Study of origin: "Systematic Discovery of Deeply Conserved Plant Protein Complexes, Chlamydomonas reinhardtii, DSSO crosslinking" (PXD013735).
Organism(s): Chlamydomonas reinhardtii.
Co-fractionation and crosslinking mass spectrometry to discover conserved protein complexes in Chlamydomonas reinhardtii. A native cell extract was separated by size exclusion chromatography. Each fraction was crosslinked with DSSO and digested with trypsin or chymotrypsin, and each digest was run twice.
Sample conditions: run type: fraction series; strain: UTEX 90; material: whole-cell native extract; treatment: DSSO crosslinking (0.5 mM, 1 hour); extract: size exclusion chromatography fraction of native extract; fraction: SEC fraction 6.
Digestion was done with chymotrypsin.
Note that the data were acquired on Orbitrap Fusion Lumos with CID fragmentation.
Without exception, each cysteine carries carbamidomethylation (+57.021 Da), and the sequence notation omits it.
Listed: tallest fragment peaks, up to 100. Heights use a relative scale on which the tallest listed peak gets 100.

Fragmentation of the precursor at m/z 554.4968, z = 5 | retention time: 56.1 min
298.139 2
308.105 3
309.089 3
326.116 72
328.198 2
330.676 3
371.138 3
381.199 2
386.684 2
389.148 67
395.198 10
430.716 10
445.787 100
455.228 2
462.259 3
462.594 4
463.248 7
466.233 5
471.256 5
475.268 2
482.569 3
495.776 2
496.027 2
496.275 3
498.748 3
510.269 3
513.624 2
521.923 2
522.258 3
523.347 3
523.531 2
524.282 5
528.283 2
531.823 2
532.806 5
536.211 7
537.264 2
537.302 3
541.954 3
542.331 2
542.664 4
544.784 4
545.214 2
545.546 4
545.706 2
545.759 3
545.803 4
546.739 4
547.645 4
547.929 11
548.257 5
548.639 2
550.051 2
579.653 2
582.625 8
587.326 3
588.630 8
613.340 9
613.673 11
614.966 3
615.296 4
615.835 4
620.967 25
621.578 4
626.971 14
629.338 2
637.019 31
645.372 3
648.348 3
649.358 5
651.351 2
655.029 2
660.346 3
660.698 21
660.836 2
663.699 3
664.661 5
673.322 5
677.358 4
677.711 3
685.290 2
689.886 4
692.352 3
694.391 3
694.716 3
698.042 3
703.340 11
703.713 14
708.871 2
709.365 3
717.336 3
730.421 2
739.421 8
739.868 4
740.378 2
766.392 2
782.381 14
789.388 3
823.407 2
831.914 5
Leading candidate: KQAFGQEAATRLDM[+15.9949]VTDPRVRHIL
Reliability: confident
Next best: nothing close
Modifications: oxidation on M14 | Chemical formula: C119H198N38O36S | Theoretical neutral mass: 2767.4552 Da | Explained intensity: 40% | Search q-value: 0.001 | Protein match: Rubisco LSMT substrate-binding domain-containing protein (CHLRE_09g388500v5, A0A2K3DDP1) | Protein positions: 515-538 | Organism: Chlamydomonas reinhardtii | Observed mass: 2767.448 Da | Residues the ladder does not order: K1-A3, G5-Q6, R11-L12, P18-L24
Peak annotations:
mz,ion
328.198,b3
330.676,b6++
386.684,b7-NH3++
395.198,b7++
430.716,b8++
445.787,y7++
466.233,b9++
475.268,b4
521.923,b14+++
522.258,b14+++ isotope
579.653,y14+++
588.630,b16+++
613.340,y15+++
613.673,y15+++ isotope
626.971,b17+++
637.019,y16+++
651.351,b12++
660.346,b6
660.698,y17+++
703.713,y18+++
708.871,b13++
782.381,b14++
789.388,b7
823.407,b15-NH3++
831.914,b15++